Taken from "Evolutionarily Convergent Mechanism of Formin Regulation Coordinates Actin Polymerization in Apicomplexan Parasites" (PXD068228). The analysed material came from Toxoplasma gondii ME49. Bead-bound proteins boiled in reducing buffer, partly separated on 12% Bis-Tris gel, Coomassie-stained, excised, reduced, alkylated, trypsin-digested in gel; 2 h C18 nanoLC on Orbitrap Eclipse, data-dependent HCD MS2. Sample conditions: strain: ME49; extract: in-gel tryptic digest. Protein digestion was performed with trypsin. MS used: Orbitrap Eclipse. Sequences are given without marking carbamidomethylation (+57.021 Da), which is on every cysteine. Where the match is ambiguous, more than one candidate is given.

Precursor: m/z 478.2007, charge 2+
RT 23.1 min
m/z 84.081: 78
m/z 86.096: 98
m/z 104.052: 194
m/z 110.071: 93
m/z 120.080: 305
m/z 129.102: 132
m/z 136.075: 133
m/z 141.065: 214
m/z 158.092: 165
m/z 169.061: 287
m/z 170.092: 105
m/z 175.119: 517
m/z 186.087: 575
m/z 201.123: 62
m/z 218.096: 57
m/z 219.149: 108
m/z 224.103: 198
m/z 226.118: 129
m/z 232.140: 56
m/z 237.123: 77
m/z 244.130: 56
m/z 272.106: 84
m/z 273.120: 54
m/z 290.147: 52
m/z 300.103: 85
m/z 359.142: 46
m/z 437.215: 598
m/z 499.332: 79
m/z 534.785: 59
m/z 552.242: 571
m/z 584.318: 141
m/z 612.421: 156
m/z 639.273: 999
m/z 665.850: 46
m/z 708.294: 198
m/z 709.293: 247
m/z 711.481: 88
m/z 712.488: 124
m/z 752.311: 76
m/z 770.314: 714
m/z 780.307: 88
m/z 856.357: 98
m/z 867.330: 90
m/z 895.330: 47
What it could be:
1. ANMSDFDR, 99%
Elemental formula: C38H58N12O15S
Precursor error: +0.3 ppm
Bond coverage: 6 of 7
From protein: Ribosomal protein RPL14 (RPL14, A0A125YYV8)
Order not fixed by the main ion series: A1-N2
Interpreted peaks:
175.119,y1
290.147,y2
437.215,y3
552.242,y4
639.273,y5
770.314,y6
186.087,b2
273.120,y2-NH3
752.311,y6-H2O
867.330,y7-NH3
169.061,b2-NH3
300.103,b3-NH3
158.092,a2
104.052,Imm-M
120.080,Imm-F